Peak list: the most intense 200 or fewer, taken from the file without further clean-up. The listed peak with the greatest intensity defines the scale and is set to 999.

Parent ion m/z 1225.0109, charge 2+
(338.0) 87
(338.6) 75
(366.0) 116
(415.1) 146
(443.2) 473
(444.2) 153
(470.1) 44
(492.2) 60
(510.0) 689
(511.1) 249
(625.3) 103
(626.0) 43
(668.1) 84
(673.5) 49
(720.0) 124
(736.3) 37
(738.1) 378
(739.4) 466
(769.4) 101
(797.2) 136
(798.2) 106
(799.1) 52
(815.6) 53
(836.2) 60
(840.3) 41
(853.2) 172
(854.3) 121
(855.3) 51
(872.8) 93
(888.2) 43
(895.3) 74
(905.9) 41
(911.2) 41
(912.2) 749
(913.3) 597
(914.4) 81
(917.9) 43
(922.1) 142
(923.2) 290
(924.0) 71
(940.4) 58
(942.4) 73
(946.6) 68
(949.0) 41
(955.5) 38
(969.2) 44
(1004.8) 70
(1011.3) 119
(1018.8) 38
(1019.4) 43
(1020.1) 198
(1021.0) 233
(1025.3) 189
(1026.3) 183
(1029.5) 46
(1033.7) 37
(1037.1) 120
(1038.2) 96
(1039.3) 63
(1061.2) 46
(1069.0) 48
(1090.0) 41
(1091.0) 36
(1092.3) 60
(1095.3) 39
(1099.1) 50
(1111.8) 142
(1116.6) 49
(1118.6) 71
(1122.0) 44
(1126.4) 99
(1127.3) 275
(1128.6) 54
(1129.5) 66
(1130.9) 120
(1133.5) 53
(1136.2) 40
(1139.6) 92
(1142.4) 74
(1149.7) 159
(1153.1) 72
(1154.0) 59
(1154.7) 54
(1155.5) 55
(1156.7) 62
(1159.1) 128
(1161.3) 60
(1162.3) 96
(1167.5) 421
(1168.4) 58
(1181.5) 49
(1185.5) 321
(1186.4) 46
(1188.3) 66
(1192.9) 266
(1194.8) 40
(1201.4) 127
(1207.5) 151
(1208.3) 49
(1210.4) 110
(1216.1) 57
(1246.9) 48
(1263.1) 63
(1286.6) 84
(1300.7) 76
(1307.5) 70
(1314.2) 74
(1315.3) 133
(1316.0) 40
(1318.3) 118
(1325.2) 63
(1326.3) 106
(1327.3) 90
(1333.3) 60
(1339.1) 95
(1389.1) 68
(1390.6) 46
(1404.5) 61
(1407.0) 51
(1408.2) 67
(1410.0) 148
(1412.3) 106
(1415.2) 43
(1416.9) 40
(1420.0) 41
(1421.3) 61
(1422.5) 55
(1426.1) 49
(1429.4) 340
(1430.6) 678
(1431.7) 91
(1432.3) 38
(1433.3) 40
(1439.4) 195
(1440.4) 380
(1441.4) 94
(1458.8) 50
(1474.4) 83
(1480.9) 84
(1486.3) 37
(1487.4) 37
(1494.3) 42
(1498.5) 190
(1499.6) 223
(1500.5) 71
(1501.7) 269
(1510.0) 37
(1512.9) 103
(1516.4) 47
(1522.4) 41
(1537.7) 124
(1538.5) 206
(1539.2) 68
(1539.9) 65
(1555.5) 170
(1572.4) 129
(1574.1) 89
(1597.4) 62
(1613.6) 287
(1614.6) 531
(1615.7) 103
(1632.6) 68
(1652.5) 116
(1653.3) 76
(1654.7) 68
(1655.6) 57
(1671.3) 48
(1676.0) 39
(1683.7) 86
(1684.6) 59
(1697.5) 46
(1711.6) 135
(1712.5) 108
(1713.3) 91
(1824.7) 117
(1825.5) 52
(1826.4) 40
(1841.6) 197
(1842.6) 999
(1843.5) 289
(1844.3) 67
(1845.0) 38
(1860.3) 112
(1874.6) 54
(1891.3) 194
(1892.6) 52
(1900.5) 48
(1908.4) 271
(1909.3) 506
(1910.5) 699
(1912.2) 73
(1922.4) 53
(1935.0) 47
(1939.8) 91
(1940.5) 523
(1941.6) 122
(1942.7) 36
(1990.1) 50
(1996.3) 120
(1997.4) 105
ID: [+229.1629]-NVPQEDIC[+57.0215]EDS[+79.9663]DIDGDYR
How sure: very high
Could also be: -
Modified residues: a TMT 6/10/11-plex tag on the N-terminus, carbamidomethylation on C8 and phosphorylation on S11 | Matched intensity: 32% | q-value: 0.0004 | Order not fixed by the main ion series: N1-V2, E9-D10, G15-D16, Y17-R18
Peak labels: [(338.0, "y2"), (510.0, "y4"), (738.1, "y6"), (853.2, "y7"), (1020.1, "y8"), (1652.5, "y13"), (1909.3, "y15"), (443.2, "b2"), (668.1, "b4"), (797.2, "b5"), (912.2, "b6"), (1025.3, "b7"), (1185.5, "b8"), (1429.4, "b10"), (1711.6, "b12"), (1824.7, "b13"), (836.2, "y7-NH3"), (1326.3, "y11-H3PO4"), (1439.4, "y12-H3PO4"), (895.3, "b6-NH3"), (1167.5, "b8-H2O"), (1498.5, "b11-H3PO4"), (1613.6, "b12-H3PO4"), (1841.6, "b14-H3PO4"), (415.1, "a2"), (769.4, "y12²⁺ or a5"), (444.2, "b2 iso1"), (511.1, "y4 iso1"), (854.3, "y7 iso1"), (1186.4, "b8 iso1"), (1327.3, "y11-H3PO4 iso1"), (1712.5, "b12 iso1"), (1825.5, "b13 iso1"), (1910.5, "y15 iso1")]

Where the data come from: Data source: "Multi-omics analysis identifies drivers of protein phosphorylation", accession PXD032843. The biological material was derived from Mus musculus. Conditions of this sample: strain: Collaborative Cross strains (mixed in multiplex); material: liver; treatment: fasted 6 hours; extract: Fe-NTA phosphopeptide enrichment; multiplexed samples: male and female mice of 58 Collaborative Cross strains plus pooled reference. The peptides result from digestion with trypsin. Which fragmentation method? CID. Fragments were measured at unit resolution, so match them within 0.5 m/z.